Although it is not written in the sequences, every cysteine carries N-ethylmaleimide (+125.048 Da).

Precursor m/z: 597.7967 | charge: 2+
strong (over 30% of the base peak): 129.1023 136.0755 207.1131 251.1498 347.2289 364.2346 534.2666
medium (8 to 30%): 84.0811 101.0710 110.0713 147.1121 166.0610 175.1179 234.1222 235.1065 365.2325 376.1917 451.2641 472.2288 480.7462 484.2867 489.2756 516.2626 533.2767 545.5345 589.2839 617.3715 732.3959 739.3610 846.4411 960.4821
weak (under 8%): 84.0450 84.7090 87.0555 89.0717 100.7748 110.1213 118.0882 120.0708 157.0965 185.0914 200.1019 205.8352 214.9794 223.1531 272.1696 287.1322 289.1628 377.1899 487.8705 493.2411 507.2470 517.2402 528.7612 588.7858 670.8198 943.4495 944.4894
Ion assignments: y(1) 175.1179; y(2) 289.1628; y(3) 376.1917; y(4) 489.2756; y(5) 617.3715; y(6) 732.3959; y(7) 846.4411; y(8) 960.4821; y(8)++ 480.7462; y(9)++ 516.2626; b(2) 235.1065; y(8)-NH3 943.4495; y(8)-NH3++ 472.2288; a(2) 207.1131; precursor-H2O++ 588.7858; precursor-NH3++ 589.2839; imm(K-NH3) 84.0811; imm(N) 87.0555; imm(Y) 136.0755
Candidate peptides: {"YANNDKLSNR": "99%"}
Molecular formula: C49H79N17O18
Monoisotopic mass: 1193.5789 Da
From protein: Large ribosomal subunit protein bL28m (Mrpl28, A0A8I6AFT9)
Taxon: Rattus norvegicus
Precursor neutral mass: 1193.579 Da

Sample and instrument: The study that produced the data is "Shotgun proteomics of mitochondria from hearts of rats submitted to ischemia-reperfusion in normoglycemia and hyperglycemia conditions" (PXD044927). The sample was obtained from Rattus norvegicus. Enzyme used for proteolysis: trypsin. Analysis was carried out on Q Exactive HF.